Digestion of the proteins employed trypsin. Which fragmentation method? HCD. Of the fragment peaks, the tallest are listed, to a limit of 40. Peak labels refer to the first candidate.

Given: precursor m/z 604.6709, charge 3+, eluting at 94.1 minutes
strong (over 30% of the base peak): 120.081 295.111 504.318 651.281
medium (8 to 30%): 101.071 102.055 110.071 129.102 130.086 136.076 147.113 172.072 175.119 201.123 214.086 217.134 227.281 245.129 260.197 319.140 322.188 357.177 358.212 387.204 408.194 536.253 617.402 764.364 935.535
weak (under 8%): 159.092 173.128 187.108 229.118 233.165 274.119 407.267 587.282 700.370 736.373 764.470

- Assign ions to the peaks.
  {"147.113": "y(1) +K", "260.197": "y(2) +L", "407.267": "y(3) +F", "504.318": "y(4) +P", "617.402": "y(5) +I", "764.470": "y(6) +F", "935.535": "y(8) +GN", "295.111": "b(2) +FM[Oxidation]", "408.194": "b(3) +L", "536.253": "b(4) +Q", "651.281": "b(5) +D", "764.364": "b(6) +L", "129.102": "y(1)-H2O", "130.086": "y(1)-NH3", "587.282": "b(5)-CH4SO", "700.370": "b(6)-CH4SO", "736.373": "a(6)", "172.072": "internal-GN", "201.123": "internal-DL-CO", "217.134": "internal-PF-CO", "229.118": "internal-DL", "245.129": "internal-PF", "319.140": "internal-GNF", "357.177": "internal-LQD", "358.212": "internal-FIP", "101.071": "imm(Q)", "120.081": "imm(F)"}

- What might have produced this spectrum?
  FM[Oxidation]LQDLLGNFIPFLK
Confidence: 90%

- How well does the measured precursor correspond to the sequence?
  The m/z should be 604.6637 in theory, so the error is +12.0 ppm.

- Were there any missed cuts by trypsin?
  Missed sites: 0.

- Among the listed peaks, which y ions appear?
  y1, y2, y3, y4, y5, y6 and y8.